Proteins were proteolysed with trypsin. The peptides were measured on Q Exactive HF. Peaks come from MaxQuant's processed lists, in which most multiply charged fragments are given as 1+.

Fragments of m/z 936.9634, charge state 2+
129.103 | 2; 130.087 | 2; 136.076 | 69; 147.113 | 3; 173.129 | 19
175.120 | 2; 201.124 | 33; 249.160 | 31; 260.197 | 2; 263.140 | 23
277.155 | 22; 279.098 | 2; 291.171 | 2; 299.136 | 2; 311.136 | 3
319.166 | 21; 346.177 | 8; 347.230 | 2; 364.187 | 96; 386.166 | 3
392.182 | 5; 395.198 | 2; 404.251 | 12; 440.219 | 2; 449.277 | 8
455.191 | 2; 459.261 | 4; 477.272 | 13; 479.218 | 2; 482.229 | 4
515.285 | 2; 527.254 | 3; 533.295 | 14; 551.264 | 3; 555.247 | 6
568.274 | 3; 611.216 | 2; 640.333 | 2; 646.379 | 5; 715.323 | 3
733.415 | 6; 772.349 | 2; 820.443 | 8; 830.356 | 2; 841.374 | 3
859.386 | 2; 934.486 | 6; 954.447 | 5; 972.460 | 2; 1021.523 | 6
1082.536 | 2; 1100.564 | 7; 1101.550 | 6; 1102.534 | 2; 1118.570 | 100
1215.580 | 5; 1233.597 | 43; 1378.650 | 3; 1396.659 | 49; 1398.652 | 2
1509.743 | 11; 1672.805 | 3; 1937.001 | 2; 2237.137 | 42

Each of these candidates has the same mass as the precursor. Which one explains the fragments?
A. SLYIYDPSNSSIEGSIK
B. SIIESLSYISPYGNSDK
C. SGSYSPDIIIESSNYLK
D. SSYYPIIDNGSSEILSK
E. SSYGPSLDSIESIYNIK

Best fit: A

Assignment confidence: 99%
Assignments:
147.113: y1
260.197: y2
347.230: y3
404.251: y4
533.295: y5
646.379: y6
733.415: y7
820.443: y8
934.486: y9
1021.523: y10
1118.570: y11
1233.597: y12
1396.659: y13
1509.743: y14
1672.805: y15
201.124: b2
364.187: b3
477.272: b4
640.333: b5
129.103: y1-H2O
130.087: y1-NH3
515.285: y5-H2O
1100.564: y11-H2O
1101.550: y11-NH3
1215.580: y12-H2O
1378.650: y13-H2O
346.177: b3-H2O
459.261: b4-H2O
173.129: a2
449.277: a4
249.160: int LY-CO
277.155: int LY
279.098: int YD
299.136: int PSN
386.166: int PSNS
392.182: int IYD
440.219: int YIY
555.247: int YIYD
136.076: imm(Y)